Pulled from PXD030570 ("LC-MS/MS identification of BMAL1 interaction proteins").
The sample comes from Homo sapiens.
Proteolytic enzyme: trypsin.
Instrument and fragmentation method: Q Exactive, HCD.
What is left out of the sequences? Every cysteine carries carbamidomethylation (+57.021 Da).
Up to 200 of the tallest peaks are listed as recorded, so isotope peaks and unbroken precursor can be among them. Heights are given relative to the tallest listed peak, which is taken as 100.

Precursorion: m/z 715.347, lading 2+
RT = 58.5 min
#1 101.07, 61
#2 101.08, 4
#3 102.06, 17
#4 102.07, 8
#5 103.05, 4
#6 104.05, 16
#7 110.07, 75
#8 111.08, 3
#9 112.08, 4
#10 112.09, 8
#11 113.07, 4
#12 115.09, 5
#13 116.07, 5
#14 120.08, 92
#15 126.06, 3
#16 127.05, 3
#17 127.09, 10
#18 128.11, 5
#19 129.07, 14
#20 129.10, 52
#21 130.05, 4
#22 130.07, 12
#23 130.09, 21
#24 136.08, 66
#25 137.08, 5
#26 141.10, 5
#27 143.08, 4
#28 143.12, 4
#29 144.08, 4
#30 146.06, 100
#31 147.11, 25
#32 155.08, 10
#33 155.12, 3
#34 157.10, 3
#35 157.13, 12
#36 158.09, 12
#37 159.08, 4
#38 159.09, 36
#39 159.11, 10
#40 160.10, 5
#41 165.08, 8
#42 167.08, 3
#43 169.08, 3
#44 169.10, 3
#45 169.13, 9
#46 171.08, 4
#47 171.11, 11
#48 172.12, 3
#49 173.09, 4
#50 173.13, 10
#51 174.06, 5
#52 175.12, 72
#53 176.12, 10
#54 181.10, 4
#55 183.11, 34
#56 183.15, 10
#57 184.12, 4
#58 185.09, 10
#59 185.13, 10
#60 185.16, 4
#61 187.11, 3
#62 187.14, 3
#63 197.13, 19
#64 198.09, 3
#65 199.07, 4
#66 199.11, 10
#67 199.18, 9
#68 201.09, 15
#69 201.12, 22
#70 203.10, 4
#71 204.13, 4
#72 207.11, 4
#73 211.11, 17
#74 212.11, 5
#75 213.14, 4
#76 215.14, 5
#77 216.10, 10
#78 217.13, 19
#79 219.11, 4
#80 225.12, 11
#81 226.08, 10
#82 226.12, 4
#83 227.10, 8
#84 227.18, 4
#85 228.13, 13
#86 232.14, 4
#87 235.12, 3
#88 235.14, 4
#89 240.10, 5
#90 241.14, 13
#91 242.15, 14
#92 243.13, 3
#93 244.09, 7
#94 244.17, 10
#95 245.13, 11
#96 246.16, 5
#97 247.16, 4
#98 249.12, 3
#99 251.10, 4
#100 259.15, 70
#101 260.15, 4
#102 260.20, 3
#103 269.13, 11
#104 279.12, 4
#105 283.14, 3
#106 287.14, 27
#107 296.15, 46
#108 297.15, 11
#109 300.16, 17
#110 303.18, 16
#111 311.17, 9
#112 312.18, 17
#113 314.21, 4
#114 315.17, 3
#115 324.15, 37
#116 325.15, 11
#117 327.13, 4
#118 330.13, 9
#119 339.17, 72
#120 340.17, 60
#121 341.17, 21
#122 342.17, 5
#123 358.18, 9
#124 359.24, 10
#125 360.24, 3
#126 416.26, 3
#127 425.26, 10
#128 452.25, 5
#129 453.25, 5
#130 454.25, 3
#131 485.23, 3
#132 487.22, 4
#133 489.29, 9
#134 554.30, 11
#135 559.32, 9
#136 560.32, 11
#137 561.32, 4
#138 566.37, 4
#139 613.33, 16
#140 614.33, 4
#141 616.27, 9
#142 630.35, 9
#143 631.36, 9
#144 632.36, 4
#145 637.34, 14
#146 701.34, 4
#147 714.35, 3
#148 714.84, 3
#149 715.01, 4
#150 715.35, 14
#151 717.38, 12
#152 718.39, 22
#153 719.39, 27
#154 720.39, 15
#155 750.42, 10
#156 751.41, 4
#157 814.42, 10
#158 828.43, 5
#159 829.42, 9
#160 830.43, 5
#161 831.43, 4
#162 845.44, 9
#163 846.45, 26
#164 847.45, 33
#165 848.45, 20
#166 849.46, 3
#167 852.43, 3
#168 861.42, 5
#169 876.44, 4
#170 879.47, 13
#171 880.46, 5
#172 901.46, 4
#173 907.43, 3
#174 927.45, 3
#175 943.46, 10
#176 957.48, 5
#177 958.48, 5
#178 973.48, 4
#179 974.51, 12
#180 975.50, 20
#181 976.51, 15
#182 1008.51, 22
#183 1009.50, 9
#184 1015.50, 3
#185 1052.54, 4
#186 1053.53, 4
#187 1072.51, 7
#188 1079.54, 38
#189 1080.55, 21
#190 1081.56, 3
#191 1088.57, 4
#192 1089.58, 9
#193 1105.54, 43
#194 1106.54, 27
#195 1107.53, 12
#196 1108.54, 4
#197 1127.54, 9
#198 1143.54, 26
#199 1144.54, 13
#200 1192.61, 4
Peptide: [Acetyl]-MIAEEIM[Oxidation]EIHR (low, 60%)
Annotated peaks:
ion	m/z
E immonium	102.06
M immonium	104.05
H immonium	110.07
H immonium 13C	111.08
R-NH3 immonium	112.09
a1	146.06
y1-NH3	158.09
b1	174.06
y1	175.12
y1 13C	176.12
a2	259.15
a2 13C	260.15
b2-H2O	269.13
b2	287.14
y2	312.18
int AEE	330.13
b3	358.18
y3	425.26
b4	487.22
y4	554.30
b5	616.27
y5-CH4SO	637.34
y5	701.34
y6	814.42
y7-CH4SO	879.47
y7-CH4SO 13C	880.46
y7	943.46
y8-CH4SO	1008.51
y8	1072.51
y9-CH4SO	1079.54
y9-CH4SO 13C	1080.55
y9-CH4SO 13C2	1081.56
y9	1143.54
y9 13C	1144.54